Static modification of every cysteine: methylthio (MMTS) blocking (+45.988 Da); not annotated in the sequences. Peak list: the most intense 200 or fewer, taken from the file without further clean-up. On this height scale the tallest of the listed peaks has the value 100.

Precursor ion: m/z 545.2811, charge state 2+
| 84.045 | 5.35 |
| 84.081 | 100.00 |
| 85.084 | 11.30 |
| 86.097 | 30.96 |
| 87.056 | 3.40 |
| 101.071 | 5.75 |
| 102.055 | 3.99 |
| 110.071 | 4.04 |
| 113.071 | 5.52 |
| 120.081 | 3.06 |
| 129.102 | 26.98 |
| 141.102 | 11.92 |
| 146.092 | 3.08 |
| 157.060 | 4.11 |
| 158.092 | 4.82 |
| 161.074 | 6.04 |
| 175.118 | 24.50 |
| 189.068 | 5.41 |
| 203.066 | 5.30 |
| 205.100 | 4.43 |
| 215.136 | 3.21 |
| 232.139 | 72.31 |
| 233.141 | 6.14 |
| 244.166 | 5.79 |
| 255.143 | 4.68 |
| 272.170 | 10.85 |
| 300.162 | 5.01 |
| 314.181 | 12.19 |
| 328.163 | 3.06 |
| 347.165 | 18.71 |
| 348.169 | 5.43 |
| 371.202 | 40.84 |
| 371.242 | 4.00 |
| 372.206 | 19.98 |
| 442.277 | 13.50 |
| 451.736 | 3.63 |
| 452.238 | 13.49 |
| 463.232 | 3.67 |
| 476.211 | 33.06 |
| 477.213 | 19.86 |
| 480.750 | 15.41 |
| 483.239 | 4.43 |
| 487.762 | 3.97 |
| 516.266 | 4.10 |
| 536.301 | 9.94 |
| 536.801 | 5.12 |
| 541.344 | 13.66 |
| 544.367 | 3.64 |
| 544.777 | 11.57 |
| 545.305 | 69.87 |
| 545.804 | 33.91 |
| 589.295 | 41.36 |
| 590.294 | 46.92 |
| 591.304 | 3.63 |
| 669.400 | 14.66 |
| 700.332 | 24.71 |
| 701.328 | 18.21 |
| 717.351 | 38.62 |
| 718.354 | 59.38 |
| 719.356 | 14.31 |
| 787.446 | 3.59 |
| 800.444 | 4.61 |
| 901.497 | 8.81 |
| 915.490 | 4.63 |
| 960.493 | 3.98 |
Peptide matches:
* GMTMQVAVPR: very likely
PTMs: none
Formula: C45H80N14O13S2
Error: +0.5 ppm
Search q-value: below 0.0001
Species: Saccharomyces cerevisiae
Neutral mass: 1088.548 Da
Annotation:
84.05	Imm-Q-NH3
101.07	Imm-Q
158.09	y1-NH3
161.07	a2
175.12	y1
189.07	b2
255.14	y2-NH3
272.17	y2
371.24	y3
442.28	y4
541.34	y5
669.40	y6
800.44	y7
901.50	y8

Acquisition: Material from Saccharomyces cerevisiae was analysed. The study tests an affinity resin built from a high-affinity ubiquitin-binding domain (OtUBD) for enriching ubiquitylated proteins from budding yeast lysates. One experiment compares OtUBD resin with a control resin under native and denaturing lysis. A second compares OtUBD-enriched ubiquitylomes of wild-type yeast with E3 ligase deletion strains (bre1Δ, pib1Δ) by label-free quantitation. The peptides come from proteins digested with trypsin. Spectra were acquired on Q Exactive.